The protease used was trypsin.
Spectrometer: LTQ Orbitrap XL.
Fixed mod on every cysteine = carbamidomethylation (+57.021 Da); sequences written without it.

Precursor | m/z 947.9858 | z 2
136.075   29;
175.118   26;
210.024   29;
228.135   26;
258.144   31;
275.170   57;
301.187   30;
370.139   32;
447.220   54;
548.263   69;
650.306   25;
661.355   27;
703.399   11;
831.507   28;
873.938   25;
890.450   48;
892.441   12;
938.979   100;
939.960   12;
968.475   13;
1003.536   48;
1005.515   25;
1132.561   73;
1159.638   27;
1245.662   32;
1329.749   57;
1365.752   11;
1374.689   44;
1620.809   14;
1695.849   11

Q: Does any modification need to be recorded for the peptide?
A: None to report.

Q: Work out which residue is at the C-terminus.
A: K = lysine.

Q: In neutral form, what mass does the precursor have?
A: With 1.00728 as the proton mass, (m/z − 1.00728) × 2 = 1893.957 Da.

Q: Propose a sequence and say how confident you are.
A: KAASYELELTQLTGDQK (0.99)

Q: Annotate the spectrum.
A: immonium Y = 136.075; y2-NH3 = 258.144; y2 = 275.170; y4 = 447.220; y5 = 548.263; b6 = 650.306; y6 = 661.355; y8 = 890.450; b8 = 892.441; parent-H2O 2+ = 938.979; y9 = 1003.536; b9 = 1005.515; y10 = 1132.561; y11 = 1245.662; y12 = 1374.689; b15 = 1620.809; y15 = 1695.849

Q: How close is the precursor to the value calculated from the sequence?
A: Error in ppm: -6.0 (calculated m/z 947.9915).

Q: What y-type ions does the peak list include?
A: y2, y4, y5, y6, y8, y9, y10, y11, y12 and y15.

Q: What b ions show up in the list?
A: b6, b8, b9 and b15.